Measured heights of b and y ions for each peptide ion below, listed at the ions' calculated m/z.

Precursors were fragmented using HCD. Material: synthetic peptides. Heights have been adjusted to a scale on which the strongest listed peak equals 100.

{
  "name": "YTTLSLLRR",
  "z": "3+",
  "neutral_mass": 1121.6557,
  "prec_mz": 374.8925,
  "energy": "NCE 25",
  "peaks": {"166.114": [1, "y2++"], "175.119": [6, "y1"], "222.656": [1, "y3++"], "265.118": [5, "b2"], "279.198": [1, "y4++"], "322.714": [5, "y5++"], "331.220": [1, "y2"], "379.256": [12, "y6++"], "429.780": [100, "y7++"], "444.304": [1, "y3"], "480.303": [98, "y8++"], "557.388": [1, "y4"], "644.420": [2, "y5"], "757.504": [1, "y6"]}
}

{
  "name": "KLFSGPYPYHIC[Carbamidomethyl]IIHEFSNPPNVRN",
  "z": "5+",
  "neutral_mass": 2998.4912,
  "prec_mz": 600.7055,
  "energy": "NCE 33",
  "peaks": {"133.061": [13, "y1"], "242.186": [8, "b2"], "289.162": [5, "y2"], "300.167": [13, "y5++"], "315.684": [1, "b6++"], "348.693": [61, "y6++"], "388.230": [13, "y3"], "389.255": [4, "b3"], "397.216": [1, "b7++"], "445.742": [1, "b8++"], "476.287": [1, "b4"], "502.273": [37, "y4"], "526.271": [2, "b13+++"], "533.308": [17, "b5"], "595.803": [8, "b10++"], "599.326": [100, "y5"], "603.974": [1, "y15+++"], "609.652": [10, "b15+++"], "630.361": [3, "b6"], "652.345": [4, "b11++"], "652.666": [18, "b16+++"], "655.815": [3, "y11++"], "696.379": [14, "y6"], "701.689": [8, "b17+++"], "712.357": [2, "y12++"], "730.700": [13, "b18+++"], "732.361": [6, "b12++"], "768.714": [9, "b19+++"], "788.903": [5, "b13++"], "793.424": [6, "b7"], "845.445": [7, "b14++"], "848.915": [1, "y14++"], "897.454": [3, "y8"], "913.974": [3, "b15++"], "978.495": [3, "b16++"], "1044.522": [1, "y9"], "1053.540": [4, "b9"]}
}

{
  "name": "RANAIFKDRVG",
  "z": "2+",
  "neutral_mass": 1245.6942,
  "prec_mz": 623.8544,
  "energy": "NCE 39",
  "peaks": {"331.209": [100, "y3"], "413.226": [14, "b4"], "458.754": [21, "b8++"], "526.310": [32, "b5"], "536.804": [34, "b9++"], "673.378": [33, "b6"], "721.399": [24, "y6"], "801.473": [21, "b7"], "834.483": [25, "y7"], "916.500": [36, "b8"], "1019.563": [28, "y9"], "1090.600": [21, "y10"]}
}

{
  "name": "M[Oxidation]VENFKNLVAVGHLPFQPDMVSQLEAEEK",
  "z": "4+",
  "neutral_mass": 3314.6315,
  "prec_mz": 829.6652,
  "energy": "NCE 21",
  "peaks": {"147.113": [2, "y1"], "276.155": [5, "y2"], "405.198": [2, "y3"], "467.230": [8, "y8++"], "476.235": [9, "y4"], "496.747": [5, "b8++"], "516.764": [2, "y9++"], "546.281": [3, "b9++"], "581.800": [6, "b10++"], "582.284": [5, "y10++"], "605.278": [12, "y5"], "631.334": [5, "b11++"], "647.673": [21, "b17+++"], "688.324": [42, "y12++"], "718.362": [31, "y6"], "718.366": [31, "b19+++"], "718.689": [16, "y19+++"], "762.047": [8, "b20+++"], "784.916": [12, "b14++"], "795.069": [14, "b21+++"], "824.080": [15, "b22+++"], "846.420": [10, "y7"], "851.100": [2, "y23+++"], "904.461": [7, "b24+++"], "906.977": [20, "b16++"], "933.452": [52, "y8"], "947.475": [2, "b25+++"], "971.006": [100, "b17++"], "1032.521": [13, "y9"], "1077.046": [24, "b19++"], "1077.530": [24, "y19++"], "1113.049": [2, "y20++"], "1142.566": [25, "b20++"], "1163.561": [7, "y10"], "1192.100": [11, "b21++"], "1375.641": [16, "y12"]}
}

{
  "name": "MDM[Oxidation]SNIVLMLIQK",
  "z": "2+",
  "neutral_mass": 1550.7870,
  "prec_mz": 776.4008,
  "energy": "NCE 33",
  "peaks": {"147.113": [19, "y1"], "247.075": [23, "b2"], "275.171": [43, "y2"], "388.255": [50, "y3"], "394.110": [37, "b3"], "481.142": [8, "b4"], "501.340": [45, "y4"], "595.185": [15, "b5"], "632.380": [47, "y5"], "653.367": [2, "y11++"], "708.269": [17, "b6"], "745.464": [71, "y6"], "807.338": [6, "b7"], "844.532": [100, "y7"], "920.422": [7, "b8"], "957.617": [32, "y8"], "1051.462": [5, "b9"], "1071.659": [21, "y9"], "1158.692": [30, "y10"], "1305.727": [4, "y11"], "1420.754": [3, "y12"]}
}

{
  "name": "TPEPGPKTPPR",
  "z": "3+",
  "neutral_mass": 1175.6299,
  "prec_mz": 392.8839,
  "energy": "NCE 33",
  "peaks": {"175.119": [11, "y1"], "185.116": [6, "y3++"], "199.108": [26, "b2"], "235.640": [3, "y4++"], "272.172": [6, "y2"], "348.214": [12, "y6++"], "369.224": [38, "y3"], "376.724": [15, "y7++"], "425.251": [100, "y8++"], "470.272": [22, "y4"], "482.225": [2, "b5"], "489.772": [9, "y9++"], "538.298": [23, "y10++"], "598.367": [4, "y5"], "695.420": [6, "y6"], "752.441": [9, "y7"], "849.494": [16, "y8"]}
}

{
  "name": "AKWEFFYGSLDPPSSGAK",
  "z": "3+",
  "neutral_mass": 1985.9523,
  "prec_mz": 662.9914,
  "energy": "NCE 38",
  "peaks": {"147.113": [12, "y1"], "200.139": [8, "b2"], "218.150": [2, "y2"], "273.648": [2, "y6++"], "275.171": [4, "y3"], "322.174": [18, "y7++"], "362.203": [8, "y4"], "386.219": [4, "b3"], "449.235": [10, "y5"], "515.245": [14, "b8++"], "546.288": [45, "y6"], "643.341": [100, "y7"], "662.330": [4, "b5"], "663.322": [7, "y13++"], "758.368": [7, "y8"], "809.398": [6, "b6"], "1116.515": [1, "b9"]}
}